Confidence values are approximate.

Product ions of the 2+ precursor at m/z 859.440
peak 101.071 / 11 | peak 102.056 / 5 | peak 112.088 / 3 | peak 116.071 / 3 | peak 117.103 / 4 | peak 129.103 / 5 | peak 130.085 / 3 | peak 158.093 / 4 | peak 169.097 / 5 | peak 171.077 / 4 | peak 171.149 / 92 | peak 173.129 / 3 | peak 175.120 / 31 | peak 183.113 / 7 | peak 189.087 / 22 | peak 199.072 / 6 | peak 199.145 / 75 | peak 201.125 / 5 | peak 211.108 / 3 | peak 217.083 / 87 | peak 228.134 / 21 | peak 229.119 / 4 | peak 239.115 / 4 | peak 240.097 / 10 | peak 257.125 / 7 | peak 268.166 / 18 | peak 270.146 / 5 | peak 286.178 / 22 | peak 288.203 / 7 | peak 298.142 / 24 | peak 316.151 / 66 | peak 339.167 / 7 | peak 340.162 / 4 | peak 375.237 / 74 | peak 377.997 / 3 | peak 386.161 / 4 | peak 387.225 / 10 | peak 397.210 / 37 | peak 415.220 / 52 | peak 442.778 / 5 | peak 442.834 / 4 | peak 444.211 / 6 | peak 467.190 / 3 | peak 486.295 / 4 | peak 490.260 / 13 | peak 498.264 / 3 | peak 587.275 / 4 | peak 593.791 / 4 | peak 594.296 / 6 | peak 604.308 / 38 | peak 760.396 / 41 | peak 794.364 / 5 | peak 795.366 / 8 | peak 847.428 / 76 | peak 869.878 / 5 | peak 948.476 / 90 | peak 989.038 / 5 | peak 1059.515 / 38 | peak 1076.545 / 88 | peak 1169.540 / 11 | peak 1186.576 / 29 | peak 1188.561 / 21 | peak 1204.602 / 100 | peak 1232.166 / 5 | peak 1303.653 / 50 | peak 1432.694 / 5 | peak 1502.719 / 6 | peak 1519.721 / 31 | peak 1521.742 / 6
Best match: VVSEVQQTSGVNDSLR
Estimated confidence: 0.99
Formula: C70H120N22O28; Cleavages seen: 13 of 15; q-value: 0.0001; Protein match: Cell division protein ZapA (HMPREF9195_00957, A0AA87TGT3); Location: 38-53; Order not shown by the fragments: G10-V11
Annotated peaks:
101.071: immonium Q
102.056: immonium E
112.088: immonium R-NH3
158.093: y1-NH3
171.077: internal TS-H2O
171.149: a2
173.129: internal SL-CO
175.120: y1
183.113: internal SL-H2O
189.087: internal TS
199.072: internal SE-H2O
199.145: b2
201.125: internal SL
211.108: internal EV-H2O
217.083: internal SE
228.134: internal VQ
229.119: internal EV
257.125: internal QQ
268.166: b3-H2O
286.178: b3
288.203: y2
298.142: internal VSE-H2O
316.151: internal VSE
375.237: y3
387.225: a4
397.210: b4-H2O
415.220: b4
444.211: internal SEVQ
490.260: y4
587.275: y5-NH3
593.791: y11-H2O^2+
594.296: y11-NH3^2+
604.308: y5
760.396: y7
847.428: y8
948.476: y9
1059.515: y10-NH3
1076.545: y10
1186.576: y11-H2O
1204.602: y11
1303.653: y12
1432.694: y13
1502.719: y14-NH3
1519.721: y14

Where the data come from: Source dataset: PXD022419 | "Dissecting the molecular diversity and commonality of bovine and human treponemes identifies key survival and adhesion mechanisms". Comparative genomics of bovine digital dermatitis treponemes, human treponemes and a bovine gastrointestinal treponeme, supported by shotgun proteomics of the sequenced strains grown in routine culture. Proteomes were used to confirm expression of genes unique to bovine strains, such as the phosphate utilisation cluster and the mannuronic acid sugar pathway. Sample details: organism: Treponema sp. T19; material: cell pellet. Proteolysis: trypsin. Measurements were performed with Q Exactive as the instrument.